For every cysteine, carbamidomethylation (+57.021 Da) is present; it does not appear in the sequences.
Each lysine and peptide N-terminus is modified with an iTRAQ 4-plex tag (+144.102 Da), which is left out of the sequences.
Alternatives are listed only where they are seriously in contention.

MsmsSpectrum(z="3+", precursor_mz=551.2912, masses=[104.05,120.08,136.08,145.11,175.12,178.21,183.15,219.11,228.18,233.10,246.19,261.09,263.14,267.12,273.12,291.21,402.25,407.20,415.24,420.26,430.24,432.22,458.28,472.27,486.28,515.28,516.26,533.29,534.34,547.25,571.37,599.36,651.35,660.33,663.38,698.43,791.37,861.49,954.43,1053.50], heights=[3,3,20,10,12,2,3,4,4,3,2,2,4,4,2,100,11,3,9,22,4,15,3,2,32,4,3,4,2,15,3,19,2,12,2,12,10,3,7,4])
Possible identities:
* GVNAIVYMIDAADR [99%]
Modified residues: only the fixed ones | Calculated mass: 1650.8521 Da | Precursor error: -0.2 ppm | Intensity explained: 51% | Stretches of unproven order: G1-N3, A11-D13
Peak labels: 486.28 [b4], 136.08 [imm(Y)], 599.36 [b5], 432.22 [y4], 547.25 [y5], 698.43 [b6], 175.12 [y1], 660.33 [y6], 145.11 [cleaved tag], 791.37 [y7], 415.24 [b3], 954.43 [y8], 263.14 [VY internal], 1053.50 [y9], 104.05 [imm(M)], 458.28 [a4], 861.49 [b7], 571.37 [a5], 273.12 [y2-NH3]

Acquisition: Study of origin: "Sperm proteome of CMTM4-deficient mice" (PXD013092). The biological source of the sample is Mus musculus. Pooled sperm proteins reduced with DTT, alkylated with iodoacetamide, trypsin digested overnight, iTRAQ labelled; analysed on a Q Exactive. Sample conditions: material: sperm; itraq mix: Cmtm4 knockout and wild type. The sample was digested using trypsin. Which instrument? Q Exactive.